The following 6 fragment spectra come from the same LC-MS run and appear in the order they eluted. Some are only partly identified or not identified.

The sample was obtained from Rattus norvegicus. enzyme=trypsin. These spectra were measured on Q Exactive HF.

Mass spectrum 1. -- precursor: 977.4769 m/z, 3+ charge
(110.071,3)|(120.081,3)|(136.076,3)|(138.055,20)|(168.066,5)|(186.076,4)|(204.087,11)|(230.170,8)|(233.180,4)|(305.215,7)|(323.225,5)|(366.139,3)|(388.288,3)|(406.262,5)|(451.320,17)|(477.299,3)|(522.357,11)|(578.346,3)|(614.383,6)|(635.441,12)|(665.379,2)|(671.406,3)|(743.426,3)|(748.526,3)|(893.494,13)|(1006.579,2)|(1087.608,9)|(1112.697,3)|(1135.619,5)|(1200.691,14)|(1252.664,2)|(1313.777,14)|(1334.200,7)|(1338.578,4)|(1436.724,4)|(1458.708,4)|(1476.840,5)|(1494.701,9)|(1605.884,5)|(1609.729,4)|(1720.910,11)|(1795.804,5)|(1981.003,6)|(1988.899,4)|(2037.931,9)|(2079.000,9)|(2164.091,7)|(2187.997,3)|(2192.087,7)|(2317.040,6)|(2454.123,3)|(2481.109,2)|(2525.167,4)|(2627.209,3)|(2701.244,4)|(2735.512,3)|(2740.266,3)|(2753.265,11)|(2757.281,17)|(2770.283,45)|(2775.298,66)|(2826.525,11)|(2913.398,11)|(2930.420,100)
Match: [TMTpro]-TATSLDLEWDNSEAEAQEYK[TMTpro] with a sodium ion in place of a proton (+21.982 Da); the site is not settled, probability 0.90
Peaks accounted for: p (2930.420), y1 (451.320), b6 (893.494), y14 (2037.931), y10 (1494.701), whole tag (305.215), b18 (2317.040), y2 (614.383), b8 (1135.619), y12 (1795.804), b1 (406.262), b15 (1988.899), y11 (1609.729), b10 (1436.724), y19 (2525.167), y18 (2454.123), Imm-Y (136.076), y3 (743.426), b17 (2187.997), b2 (477.299), b3 (578.346), b4 (665.379), b7 (1006.579)

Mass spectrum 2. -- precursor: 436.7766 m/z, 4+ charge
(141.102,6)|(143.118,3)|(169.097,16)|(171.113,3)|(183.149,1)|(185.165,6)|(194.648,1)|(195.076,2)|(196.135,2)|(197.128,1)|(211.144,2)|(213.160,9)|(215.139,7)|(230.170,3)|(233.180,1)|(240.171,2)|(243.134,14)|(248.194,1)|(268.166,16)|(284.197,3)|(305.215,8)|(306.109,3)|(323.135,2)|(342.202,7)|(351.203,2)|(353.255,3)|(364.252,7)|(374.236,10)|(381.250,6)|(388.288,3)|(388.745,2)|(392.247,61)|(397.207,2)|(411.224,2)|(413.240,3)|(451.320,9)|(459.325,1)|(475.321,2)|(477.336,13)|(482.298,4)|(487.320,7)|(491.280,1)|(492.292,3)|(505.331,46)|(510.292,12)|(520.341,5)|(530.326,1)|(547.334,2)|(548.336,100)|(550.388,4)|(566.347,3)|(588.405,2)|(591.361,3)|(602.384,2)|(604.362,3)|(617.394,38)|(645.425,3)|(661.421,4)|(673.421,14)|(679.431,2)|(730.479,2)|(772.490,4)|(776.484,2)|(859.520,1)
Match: [TMTpro]-SIPAVLEIPS[Dehydrated]K[TMTpro], probability 0.90
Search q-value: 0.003
Peaks accounted for: b1 (392.247), b2 (505.331), y3 (617.394), PA internal (169.097), PAV internal (268.166), LE internal (243.134), b4 (673.421), a2 (477.336), PAVLE internal (510.292), VL internal (213.160), y1 (451.320), whole tag (305.215), VLE internal (342.202), LE-CO internal (215.139), a1 (364.252), b2-H2O (487.320), IPAV internal (381.250), PA-CO internal (141.102), VL-CO internal (185.165), y2 (520.341), b5 (772.490), AVL internal (284.197), AVLE internal (413.240), a4 (645.425), AV internal (171.113), AV-CO internal (143.118), IP internal (211.144), b3 (602.384), y4 (730.479), IP-CO internal (183.149), y5 (859.520)

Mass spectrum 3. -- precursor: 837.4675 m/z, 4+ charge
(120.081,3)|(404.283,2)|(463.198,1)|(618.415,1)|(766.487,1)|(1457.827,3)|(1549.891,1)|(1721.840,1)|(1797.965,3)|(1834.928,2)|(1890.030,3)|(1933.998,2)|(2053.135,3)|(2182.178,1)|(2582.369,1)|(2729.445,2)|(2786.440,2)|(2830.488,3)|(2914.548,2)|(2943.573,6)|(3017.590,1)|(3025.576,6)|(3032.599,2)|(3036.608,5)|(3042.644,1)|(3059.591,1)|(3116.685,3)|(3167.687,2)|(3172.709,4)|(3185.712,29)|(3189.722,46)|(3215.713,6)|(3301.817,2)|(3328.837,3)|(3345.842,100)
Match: no confident match

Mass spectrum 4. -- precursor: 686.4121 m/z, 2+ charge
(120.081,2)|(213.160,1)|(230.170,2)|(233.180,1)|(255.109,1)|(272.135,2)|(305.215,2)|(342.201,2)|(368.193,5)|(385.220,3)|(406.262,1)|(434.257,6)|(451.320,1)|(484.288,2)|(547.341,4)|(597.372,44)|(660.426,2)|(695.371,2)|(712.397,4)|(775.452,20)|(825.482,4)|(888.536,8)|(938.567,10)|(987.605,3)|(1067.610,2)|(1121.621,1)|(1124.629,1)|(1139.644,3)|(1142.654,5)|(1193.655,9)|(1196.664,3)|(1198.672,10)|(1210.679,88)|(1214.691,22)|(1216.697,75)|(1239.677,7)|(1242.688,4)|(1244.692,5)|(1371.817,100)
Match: [TMTpro]-EIIDLVLD[Dehydrated]R, probability 0.85
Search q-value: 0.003
Peaks accounted for: p (1371.817), y5 (597.372), b4 (775.452), y8 (938.567), b5 (888.536), b1 (434.257), y3-NH3 (368.193), y6 (712.397), y7 (825.482), b2 (547.341), b6 (987.605), y3 (385.220), y4 (484.288), IID internal (342.201), b3 (660.426), y6-NH3 (695.371), whole tag (305.215), y2 (272.135), y2-NH3 (255.109), a1 (406.262)

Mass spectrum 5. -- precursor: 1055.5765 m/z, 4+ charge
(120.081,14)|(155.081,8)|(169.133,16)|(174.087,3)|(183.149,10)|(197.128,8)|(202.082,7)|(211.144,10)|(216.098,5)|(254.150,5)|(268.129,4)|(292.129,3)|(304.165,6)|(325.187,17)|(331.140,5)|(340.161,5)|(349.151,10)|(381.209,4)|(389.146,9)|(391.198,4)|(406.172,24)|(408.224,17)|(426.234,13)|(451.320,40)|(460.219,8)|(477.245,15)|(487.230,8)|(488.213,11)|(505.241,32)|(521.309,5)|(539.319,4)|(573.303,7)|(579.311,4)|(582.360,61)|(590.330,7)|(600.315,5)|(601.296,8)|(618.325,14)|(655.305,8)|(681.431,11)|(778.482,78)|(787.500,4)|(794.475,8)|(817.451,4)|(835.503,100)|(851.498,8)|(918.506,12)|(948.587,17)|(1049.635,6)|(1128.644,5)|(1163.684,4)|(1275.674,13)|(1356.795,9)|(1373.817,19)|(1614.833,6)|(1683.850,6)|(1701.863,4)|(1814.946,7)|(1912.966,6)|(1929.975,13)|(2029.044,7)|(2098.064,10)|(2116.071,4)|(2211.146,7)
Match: NSFGVIPSTPLAIHTPLM[Oxidation]PNQSIDVSLPLNTLGPVMK[TMTpro], probability 0.60; alternatively NSFGVIPSTPLAIHTP[Oxidation]LMPNQSIDVSLPLNTLGPVMK[TMTpro], probability 0.05; alternatively NSFGVIPSTPLAIHTPLMP[Oxidation]NQSIDVSLPLNTLGPVMK[TMTpro], probability 0.05; alternatively NSFGVIP[Oxidation]STPLAIHTPLMPNQSIDVSLPLNTLGPVMK[TMTpro], probability 0.05
The fragments leave the site open.
Peaks accounted for under the best match: y5 (835.503), y4 (778.482), y2 (582.360), y1 (451.320), b5 (505.241), b4 (406.172), y10 (1373.817), PLN internal (325.187), y6 (948.587), PV-CO internal (169.133), a5 (477.245), Imm-F (120.081), b6 (618.325), PLNT internal (426.234), y3 (681.431), b5-NH3 (488.213), IP-CO internal (183.149), b3 (349.151), IP internal (211.144), b4-NH3 (389.146), y10-NH3 (1356.795), b5-H2O (487.230), PV internal (197.128), PNQSID internal (655.305), GP internal (155.081), b6-NH3 (601.296), b2 (202.082), a6 (590.330), FGV internal (304.165), y7 (1049.635), b3-H2O (331.140), GPV internal (254.150), PNQ internal (340.161), QS internal (216.098), b6-H2O (600.315), SFGV internal (391.198), PLNTL internal (539.319), y8 (1163.684), SFG internal (292.129), a2 (174.087)

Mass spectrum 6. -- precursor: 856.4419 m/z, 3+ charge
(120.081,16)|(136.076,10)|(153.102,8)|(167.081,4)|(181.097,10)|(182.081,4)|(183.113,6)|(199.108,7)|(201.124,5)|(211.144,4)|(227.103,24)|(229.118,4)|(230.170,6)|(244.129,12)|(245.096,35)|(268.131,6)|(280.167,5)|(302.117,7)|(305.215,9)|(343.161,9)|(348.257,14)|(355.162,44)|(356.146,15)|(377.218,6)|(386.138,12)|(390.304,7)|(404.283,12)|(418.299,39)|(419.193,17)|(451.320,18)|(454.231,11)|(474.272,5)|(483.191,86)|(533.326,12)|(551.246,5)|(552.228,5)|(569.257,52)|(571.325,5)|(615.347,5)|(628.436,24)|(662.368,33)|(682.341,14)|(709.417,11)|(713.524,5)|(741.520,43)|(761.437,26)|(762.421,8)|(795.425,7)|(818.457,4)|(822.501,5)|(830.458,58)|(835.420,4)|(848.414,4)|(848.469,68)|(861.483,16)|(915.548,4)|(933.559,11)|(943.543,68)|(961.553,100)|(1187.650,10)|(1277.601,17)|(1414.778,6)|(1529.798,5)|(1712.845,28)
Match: [TMTpro]-VEEVSLPEQVDIIISEPM[Oxidation]GY, probability 0.99
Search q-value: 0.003
Peaks accounted for: b6 (961.553), y4 (483.191), b5 (848.469), b6-H2O (943.543), b5-H2O (830.458), PEQVD internal (569.257), PEQ internal (355.162), PM[Oxidation] internal (245.096), b3 (662.368), b4 (761.437), PE internal (227.103), y4-CH4SO (419.193), PEQVDI internal (682.341), b1 (404.283), y3 (386.138), b2 (533.326), a6 (933.559), PEQV internal (454.231), Imm-Y (136.076), b8 (1187.650), whole tag (305.215), QVD internal (343.161), PE-CO internal (199.108), PM[Oxidation]G internal (302.117), SL-H2O internal (183.113), b10 (1414.778), b11 (1529.798), SL internal (201.124), EV internal (229.118), LP internal (211.144), y1 (182.081)